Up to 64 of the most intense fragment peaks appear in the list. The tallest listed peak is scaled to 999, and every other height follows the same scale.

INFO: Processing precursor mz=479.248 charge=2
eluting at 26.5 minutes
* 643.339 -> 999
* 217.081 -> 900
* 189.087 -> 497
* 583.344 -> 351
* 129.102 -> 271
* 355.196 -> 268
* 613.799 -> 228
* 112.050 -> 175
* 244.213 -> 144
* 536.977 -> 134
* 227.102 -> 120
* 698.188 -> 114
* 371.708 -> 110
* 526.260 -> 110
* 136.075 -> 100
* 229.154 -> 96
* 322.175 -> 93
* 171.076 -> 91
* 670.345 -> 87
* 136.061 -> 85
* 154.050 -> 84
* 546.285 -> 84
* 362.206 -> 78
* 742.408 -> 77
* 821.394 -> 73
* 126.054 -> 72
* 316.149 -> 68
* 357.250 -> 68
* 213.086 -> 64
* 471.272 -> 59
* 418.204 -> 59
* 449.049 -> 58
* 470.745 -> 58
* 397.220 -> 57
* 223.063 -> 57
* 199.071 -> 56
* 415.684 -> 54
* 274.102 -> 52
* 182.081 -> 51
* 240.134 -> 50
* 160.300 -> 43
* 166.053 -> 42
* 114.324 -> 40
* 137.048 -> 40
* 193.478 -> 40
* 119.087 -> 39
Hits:
#1 SEGTPEKPL	near certain
Monoisotopic mass: 956.4815 Da
Share of listed intensity explained: 36%
Protein's organism: Homo sapiens
Precursor neutral mass: 956.481 Da
Order taken from the database: S1-E2, P5-E6, P8-L9
Identified fragments: y(2) +PL at 229.154, y(3) +K at 357.250, y(5) +PE at 583.344, b(2) +SE at 217.081, b(3) +G at 274.102, y(7)-H2O(2+) at 362.206, b(2)-H2O at 199.071, a(2) at 189.087, int(PEK) at 355.196

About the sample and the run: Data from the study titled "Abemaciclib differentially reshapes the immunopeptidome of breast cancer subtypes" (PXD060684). The sample was obtained from Homo sapiens. Sample details: strain: CAMA-1; material: cell line; health: breast adenocarcinoma (HR+); treatment: abemaciclib. Digestion enzyme: none used. Acquisition was done on LTQ FT.